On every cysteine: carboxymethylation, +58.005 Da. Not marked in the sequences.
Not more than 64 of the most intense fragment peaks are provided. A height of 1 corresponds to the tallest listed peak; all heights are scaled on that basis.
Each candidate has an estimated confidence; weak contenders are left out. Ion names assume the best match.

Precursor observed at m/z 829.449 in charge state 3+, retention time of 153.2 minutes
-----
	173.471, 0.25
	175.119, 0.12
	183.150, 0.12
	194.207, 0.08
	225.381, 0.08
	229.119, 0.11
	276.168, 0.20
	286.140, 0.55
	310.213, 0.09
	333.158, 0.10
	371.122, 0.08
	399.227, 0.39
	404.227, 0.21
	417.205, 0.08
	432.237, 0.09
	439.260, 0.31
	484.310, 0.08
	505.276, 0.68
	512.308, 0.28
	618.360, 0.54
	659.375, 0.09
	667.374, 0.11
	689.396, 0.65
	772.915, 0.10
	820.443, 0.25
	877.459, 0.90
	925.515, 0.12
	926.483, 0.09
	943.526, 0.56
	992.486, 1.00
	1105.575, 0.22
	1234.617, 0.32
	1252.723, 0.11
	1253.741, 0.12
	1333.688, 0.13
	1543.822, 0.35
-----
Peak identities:
992.486	y9
877.459	y8
505.276	y4
689.396	y6
943.526	b9
286.140	b3
618.360	y5
399.227	b4
1543.822	y14
1234.617	y11
439.260	int(PLVE)
512.308	b5
820.443	y7
1105.575	y10
404.227	y3
276.168	y2
1333.688	y12
175.119	y1
925.515	b9-18
229.119	int(VE)
1252.723	b12
333.158	int(FGQ)
659.375	b6
310.213	int(VPL)
Top candidate: DGLLLFGQVPLVEIDGMALTQTR (confidence 99%)
Modifications: none
Elemental formula: C111H184N28O34S
Calculated mass: 2485.3250 Da
Intensity explained: 87%
Cleavages seen: 17 of 22
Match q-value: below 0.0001
Measured neutral mass: 2485.325 Da
Residues whose order the peaks leave open: D1-L3, G7-V9, P10-L11

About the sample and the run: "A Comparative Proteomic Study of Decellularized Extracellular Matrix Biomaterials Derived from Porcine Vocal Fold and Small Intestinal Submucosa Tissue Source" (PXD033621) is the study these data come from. Organism(s): Sus scrofa. Sample conditions: material: vocal fold; treatment: decellularized. The proteins were cleaved with trypsin. Data acquired on Orbitrap Fusion.